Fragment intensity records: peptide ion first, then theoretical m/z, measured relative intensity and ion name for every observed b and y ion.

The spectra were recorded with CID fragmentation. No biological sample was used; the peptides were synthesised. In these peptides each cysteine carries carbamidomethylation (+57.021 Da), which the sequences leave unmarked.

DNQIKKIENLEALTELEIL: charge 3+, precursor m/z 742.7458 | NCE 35
245.186 10 y(2)
663.357 20 b(11)^2
755.417 40 b(13)^2
805.941 10 b(14)^2
870.462 100 b(15)^2
927.004 60 b(16)^2
1048.068 100 b(18)^2

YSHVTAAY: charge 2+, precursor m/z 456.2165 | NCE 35
182.081 54 y(1)
253.118 14 y(2)
324.155 2 y(3)
365.680 6 b(7)^2
374.685 2 y(7)^2
388.162 2 b(3)
425.203 5 y(4)
487.230 5 b(4)
588.278 4 b(5)
659.315 16 b(6)
730.352 100 b(7)
748.362 1 y(7)

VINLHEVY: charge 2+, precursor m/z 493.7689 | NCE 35
182.081 34 y(1)
213.160 13 b(2)
281.150 1 y(2)
327.203 3 b(3)
353.698 2 b(6)^2
403.232 11 b(7)^2
444.235 1 y(7)^2
547.251 3 y(4)
577.346 2 b(5)
660.335 4 y(5)
706.388 5 b(6)
774.378 50 y(6)
805.457 100 b(7)
887.462 2 y(7)

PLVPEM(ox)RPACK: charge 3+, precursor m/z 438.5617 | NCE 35
211.144 43 b(2)
310.213 23 b(3)
389.689 41 y(6)^2
420.226 3 b(7)^2
454.210 2 y(7)^2
475.233 3 y(4)
502.736 100 y(8)^2
536.308 10 b(5)
552.270 83 y(9)^2
584.286 4 b(10)^2
608.812 38 y(10)^2
778.370 3 y(6)

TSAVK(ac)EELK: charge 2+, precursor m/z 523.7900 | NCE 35
189.087 15 b(2)
260.197 33 y(2)
344.697 1 y(5)^2
359.193 21 b(4)
389.239 7 y(3)
394.232 6 y(6)^2
429.750 63 y(7)^2
473.266 12 y(8)^2
518.282 13 y(4)
529.298 2 b(5)
658.341 4 b(6)
688.388 100 y(5)
787.383 62 b(7)
858.493 83 y(7)
900.467 15 b(8)
945.525 4 y(8)